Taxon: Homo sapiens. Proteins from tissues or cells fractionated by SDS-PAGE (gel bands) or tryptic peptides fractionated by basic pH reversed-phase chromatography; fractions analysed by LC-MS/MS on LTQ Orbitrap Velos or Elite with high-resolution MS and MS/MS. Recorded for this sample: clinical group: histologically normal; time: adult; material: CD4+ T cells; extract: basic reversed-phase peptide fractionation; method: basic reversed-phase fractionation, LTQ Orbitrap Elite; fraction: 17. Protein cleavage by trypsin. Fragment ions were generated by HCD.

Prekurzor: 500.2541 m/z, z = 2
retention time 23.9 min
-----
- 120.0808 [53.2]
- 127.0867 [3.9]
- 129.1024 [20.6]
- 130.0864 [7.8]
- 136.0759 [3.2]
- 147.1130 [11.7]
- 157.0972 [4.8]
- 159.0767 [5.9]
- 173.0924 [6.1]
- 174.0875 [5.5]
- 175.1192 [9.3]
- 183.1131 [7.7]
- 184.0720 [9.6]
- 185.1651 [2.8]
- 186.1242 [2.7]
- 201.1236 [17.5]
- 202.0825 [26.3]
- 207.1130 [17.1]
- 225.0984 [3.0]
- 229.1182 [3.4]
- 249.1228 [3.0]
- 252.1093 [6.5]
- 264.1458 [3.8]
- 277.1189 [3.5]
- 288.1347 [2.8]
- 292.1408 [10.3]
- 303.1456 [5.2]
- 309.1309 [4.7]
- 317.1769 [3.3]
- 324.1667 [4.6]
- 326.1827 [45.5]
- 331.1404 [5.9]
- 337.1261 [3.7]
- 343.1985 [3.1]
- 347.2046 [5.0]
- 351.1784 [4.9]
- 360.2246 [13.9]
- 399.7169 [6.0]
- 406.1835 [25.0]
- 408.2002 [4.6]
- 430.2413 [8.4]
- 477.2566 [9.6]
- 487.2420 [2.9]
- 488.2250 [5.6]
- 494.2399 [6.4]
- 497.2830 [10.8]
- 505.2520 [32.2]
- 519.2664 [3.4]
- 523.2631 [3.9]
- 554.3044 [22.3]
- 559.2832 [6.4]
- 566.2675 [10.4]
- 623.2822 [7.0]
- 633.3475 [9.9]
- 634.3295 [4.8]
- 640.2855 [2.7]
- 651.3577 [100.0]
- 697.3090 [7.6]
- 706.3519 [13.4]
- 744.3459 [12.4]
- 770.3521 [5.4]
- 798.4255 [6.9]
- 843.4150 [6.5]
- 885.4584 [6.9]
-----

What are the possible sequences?
[Carbamyl]-ASFPGHNVK (confidence 99%)

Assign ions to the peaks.
120.08 imm. F; 129.10 y1-H2O; 130.09 y1-NH3; 147.11 y1; 174.09 a2; 184.07 b2-H2O; 202.08 b2; 252.11 int HN; 292.14 int PGH; 309.13 int GHN; 326.18 y6 2+; 331.14 b3-H2O; 343.20 y3-NH3; 351.18 int HNV; 360.22 y3; 399.72 y7 2+; 406.18 int PGHN; 408.20 int GHNV; 497.28 y4; 505.25 int PGHNV; 554.30 y5; 634.33 y6-NH3; 640.29 b6; 651.36 y6; 798.43 y7; 885.46 y8